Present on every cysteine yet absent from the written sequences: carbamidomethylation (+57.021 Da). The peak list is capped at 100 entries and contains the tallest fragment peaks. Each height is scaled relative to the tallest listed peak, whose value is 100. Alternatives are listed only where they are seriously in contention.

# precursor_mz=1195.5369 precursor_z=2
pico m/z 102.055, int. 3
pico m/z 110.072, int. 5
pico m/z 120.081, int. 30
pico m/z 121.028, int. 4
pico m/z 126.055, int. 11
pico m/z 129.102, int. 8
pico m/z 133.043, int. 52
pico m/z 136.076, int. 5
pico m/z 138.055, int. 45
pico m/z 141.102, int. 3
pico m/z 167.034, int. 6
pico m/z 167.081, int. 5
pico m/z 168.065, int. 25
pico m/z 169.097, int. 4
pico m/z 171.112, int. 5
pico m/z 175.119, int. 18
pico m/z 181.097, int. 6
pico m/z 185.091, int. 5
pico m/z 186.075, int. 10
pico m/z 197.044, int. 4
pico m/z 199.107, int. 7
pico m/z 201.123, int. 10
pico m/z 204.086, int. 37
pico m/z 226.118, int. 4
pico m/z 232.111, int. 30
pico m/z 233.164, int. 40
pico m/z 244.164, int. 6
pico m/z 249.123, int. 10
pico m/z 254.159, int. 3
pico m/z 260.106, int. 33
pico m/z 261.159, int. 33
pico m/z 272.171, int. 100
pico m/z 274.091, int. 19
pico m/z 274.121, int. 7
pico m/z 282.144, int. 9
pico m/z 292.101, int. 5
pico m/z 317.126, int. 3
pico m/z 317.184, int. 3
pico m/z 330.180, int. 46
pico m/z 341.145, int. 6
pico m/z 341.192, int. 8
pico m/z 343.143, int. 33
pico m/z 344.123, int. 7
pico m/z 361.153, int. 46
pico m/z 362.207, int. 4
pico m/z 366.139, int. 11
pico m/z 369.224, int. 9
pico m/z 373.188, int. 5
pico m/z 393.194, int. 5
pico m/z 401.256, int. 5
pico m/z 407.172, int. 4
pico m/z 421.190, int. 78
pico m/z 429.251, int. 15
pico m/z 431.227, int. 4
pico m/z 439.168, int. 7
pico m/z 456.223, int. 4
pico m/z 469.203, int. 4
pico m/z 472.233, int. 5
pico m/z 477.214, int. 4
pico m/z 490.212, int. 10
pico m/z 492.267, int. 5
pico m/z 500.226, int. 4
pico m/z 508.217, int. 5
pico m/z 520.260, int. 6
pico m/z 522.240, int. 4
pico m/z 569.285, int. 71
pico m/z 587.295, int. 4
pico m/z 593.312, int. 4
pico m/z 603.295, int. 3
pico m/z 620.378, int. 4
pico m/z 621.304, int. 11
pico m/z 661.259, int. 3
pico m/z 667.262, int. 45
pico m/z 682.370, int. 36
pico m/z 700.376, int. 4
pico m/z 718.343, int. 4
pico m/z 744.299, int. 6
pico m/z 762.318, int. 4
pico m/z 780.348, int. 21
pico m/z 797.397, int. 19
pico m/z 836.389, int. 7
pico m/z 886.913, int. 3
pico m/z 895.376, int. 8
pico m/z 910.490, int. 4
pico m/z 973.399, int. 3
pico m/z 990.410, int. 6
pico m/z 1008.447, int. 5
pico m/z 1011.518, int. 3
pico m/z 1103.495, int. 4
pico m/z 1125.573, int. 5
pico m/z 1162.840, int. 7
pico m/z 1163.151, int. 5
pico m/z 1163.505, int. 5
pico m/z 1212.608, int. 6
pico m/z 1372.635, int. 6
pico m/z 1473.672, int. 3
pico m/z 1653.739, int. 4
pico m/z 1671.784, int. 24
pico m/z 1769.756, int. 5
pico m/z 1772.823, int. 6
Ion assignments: 175.119 -> y1+ +R, 272.171 -> y2+ +P, 439.168 -> y3+ +S(+79.97), 667.262 -> y5+ +PM, 780.348 -> y6+ +L, 895.376 -> y7+ +D, 1008.447 -> y8+ +I, 1769.756 -> y15+, 261.159 -> b2+ +FI, 421.190 -> b3+ +C, 520.260 -> b4+ +V, 621.304 -> b5+ +T, 254.159 -> y2-H2O+, 341.192 -> y3-H3PO4+, 472.233 -> y4-H3PO4+, 569.285 -> y5-H3PO4+, 682.370 -> y6-H3PO4+, 797.397 -> y7-H3PO4+, 1011.518 -> y9-H3PO4+, 1125.573 -> y10-H3PO4+, 1212.608 -> y11-H3PO4+, 1372.635 -> y12-H3PO4+, 1473.672 -> y13-H3PO4+, 1671.784 -> y15-H3PO4+, 836.389 -> y15-H3PO4++, 1772.823 -> y16-H3PO4+, 886.913 -> y16-H3PO4++, 603.295 -> b5-H2O+, 233.164 -> a2+, 393.194 -> a3+, 593.312 -> a5+, 171.112 -> internal TP-CO, 181.097 -> internal TP-H2O, 199.107 -> internal TP, 201.123 -> internal VT, 232.111 -> internal CV-CO, 260.106 -> internal CV, 274.121 -> internal IC, 343.143 -> internal CVT-H2O, 361.153 -> internal CVT, 373.188 -> internal ICV, 661.259 -> internal PTTCSN, 120.081 -> Imm-F, 133.043 -> Imm-C(cam)
Plausible peptides:
1) FICVTPTTCSNTIDLPMS(+79.97)PR, 99%
PTMs: phosphorylation on S18
Precursor error: +3.1 ppm
Bonds covered: 11 of 19
From protein: Signal transducer and activator of transcription 3 (STAT3, P40763)
Protein's organism: Homo sapiens
Measured neutral mass: 2389.059 Da
Residues whose order the peaks leave open: F1-I2, P6-T12, P16-M17

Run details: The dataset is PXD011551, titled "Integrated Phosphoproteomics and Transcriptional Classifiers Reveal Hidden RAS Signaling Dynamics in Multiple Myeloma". Source organism: Homo sapiens. Sample conditions: health: multiple myeloma; strain: AMO-1; extract: phosphopeptide enrichment (Fe3+-IMAC). Digestion of the proteins employed trypsin. Spectra were recorded on Q Exactive Plus using HCD fragmentation.